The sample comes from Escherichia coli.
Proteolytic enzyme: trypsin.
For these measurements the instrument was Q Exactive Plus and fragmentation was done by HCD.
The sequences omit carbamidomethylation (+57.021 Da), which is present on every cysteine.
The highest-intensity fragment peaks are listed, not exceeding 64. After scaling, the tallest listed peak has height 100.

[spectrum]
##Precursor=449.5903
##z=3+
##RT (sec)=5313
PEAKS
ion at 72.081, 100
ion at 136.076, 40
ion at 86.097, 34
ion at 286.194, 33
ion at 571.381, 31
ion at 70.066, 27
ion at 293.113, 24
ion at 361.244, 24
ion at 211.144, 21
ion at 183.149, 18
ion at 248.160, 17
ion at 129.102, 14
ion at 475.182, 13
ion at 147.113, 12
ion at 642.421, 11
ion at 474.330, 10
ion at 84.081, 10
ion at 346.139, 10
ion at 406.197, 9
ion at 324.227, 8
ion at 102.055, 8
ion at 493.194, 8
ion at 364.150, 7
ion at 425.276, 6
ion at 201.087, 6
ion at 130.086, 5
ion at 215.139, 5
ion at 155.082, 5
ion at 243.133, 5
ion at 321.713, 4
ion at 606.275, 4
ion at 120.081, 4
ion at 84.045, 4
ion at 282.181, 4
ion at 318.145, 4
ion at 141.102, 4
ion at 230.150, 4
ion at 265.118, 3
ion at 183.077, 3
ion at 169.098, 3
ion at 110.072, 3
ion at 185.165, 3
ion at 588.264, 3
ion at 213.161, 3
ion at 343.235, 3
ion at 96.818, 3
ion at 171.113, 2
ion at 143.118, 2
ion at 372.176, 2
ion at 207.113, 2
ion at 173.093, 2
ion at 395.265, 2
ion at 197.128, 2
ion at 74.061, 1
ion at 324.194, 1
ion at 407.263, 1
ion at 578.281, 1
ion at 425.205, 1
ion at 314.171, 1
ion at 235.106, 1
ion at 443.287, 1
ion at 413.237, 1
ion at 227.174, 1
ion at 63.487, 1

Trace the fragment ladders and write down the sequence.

The precursor ion at m/z 449.5903 carries charge 3+, so its neutral mass is 1345.749 Da.

With water plus a proton (19.018) as the starting point, the y ladder from the C-terminus reads:
y1 147.113: +128.095 = K
y2 248.160: +101.047 = T
y3 361.244: +113.084 = L/I
y4 474.330: +113.086 = L/I
y5 571.381: +97.051 = P
y6 642.421: +71.040 = A
From the last y ion to the intact peptide (MH+): 704.34 = an open gap

Start at 1.007 (a proton) and follow the b series from the N-terminus:
b2 201.087: +200.080 = possibly A + E (order not shown)
b3 364.150: +163.063 = Y
b4 493.194: +129.044 = E
b5 606.275: +113.081 = L/I

Between the cleavages of b 606.275 and y 642.421, by the precursor mass: 99.07 = V

Sequence with mass gaps: <200.080>YELVAPLLTK. Read L as L or I.

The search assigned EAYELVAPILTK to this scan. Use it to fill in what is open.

EA weighs 200.080, for the gap of 200.080.
The whole peptide comes to 1345.749 Da, against 1345.749 measured.

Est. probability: 99%
Marked peaks:
147.11 y1
74.06 y1^2+
248.16 y2
361.24 y3
474.33 y4
571.38 y5
286.19 y5^2+
642.42 y6
321.71 y6^2+
201.09 b2
364.15 b3
493.19 b4
606.28 b5
129.10 y1-H2O
130.09 y1-NH3
230.15 y2-H2O
343.24 y3-H2O
183.08 b2-H2O
346.14 b3-H2O
475.18 b4-H2O
588.26 b5-H2O
102.06 a1
173.09 a2
578.28 a5
141.10 internal AP-CO
143.12 internal VA-CO
169.10 internal AP
171.11 internal VA
183.15 internal PI-CO
185.17 internal LV-CO
197.13 internal LT-H2O
207.11 internal AY-CO
211.14 internal PI
213.16 internal LV
215.14 internal LT
227.17 internal IL
235.11 internal AY
243.13 internal EL
265.12 internal YE-CO
282.18 internal API
293.11 internal YE
324.23 internal PIL
395.27 internal APIL
406.20 internal YEL
413.24 internal ELVA
425.28 internal PILT
70.07 imm(P)
72.08 imm(V)
84.05 imm(E-H2O)
84.08 imm(K-NH3)
86.10 imm(L/I)
136.08 imm(Y)